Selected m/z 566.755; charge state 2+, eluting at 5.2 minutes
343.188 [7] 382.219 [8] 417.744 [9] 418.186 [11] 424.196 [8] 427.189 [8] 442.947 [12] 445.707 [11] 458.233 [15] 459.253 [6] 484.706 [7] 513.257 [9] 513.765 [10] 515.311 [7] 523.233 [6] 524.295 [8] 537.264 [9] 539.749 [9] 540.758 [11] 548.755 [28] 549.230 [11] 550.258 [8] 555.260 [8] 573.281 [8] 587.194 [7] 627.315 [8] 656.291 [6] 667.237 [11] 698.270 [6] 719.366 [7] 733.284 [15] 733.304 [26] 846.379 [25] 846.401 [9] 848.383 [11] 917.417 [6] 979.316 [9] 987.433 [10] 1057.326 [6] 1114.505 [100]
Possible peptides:
#1 QSALC(cam)DSHSK (90%)
Modified residues: carbamidomethylation on C5 | Theoretical neutral mass: 1131.4979 Da | Intensity explained: 17% | Bonds covered: 4 of 9 | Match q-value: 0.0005 | Measured neutral mass: 1131.495 Da | Residues the ladder does not order: Q1-S2, C5-D6, S7-K10
Peak labels:
y4 458.233
y6 733.284
y7 846.379
y8 917.417
y5-H2O 555.260
y9-NH3 987.433
b9-H2O++ 484.706

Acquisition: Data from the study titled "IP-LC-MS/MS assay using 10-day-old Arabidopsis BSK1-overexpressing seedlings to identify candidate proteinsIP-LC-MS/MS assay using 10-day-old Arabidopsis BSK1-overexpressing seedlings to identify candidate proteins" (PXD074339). The sample material stems from Arabidopsis thaliana. Sample details: material: seedlings; time: 10 days; extract: anti-GFP immunoprecipitation. Proteins were cut into peptides with trypsin. Recorded with CID fragmentation (instrument: timsTOF Pro).